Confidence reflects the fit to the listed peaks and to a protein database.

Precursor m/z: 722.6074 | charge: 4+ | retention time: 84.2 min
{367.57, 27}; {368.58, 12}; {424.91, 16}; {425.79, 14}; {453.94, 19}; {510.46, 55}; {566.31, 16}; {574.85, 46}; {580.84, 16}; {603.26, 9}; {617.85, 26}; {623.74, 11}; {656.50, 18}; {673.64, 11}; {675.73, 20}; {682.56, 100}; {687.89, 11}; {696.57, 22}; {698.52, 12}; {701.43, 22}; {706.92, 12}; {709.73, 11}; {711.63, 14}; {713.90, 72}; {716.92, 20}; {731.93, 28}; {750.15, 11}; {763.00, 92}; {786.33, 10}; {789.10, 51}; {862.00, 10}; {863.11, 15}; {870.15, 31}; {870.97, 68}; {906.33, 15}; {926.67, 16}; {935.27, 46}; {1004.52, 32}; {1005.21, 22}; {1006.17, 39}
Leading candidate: [+229.1629]-YAAQENLEYNVEPQEISHPDVGR - high
Mods: a TMT 6/10/11-plex tag on the N-terminus
Calculated mass: 2886.3987 Da
Share of listed intensity explained: 46%
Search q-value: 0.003
Source protein: F-box only protein 21 (Fbxo21, Q8VDH1)
Residues whose order the peaks leave open: Y1-N6, P13-E15, I16-R23
Ion assignments:
y11²⁺: 617.85
y12²⁺: 682.56
y13²⁺: 731.93
y14²⁺: 789.10
y15²⁺: 870.15
y15³⁺: 580.84
y16²⁺: 935.27
y16³⁺: 623.74
b6: 906.33
b7²⁺: 510.46
b11²⁺: 763.00
b15²⁺: 1004.52

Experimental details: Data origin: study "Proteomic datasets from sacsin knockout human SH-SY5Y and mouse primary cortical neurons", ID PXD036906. Organism(s): Mus musculus. Protease for the digest: trypsin. Precursors were fragmented using CID. Expect fragment mass errors of up to 0.5 m/z.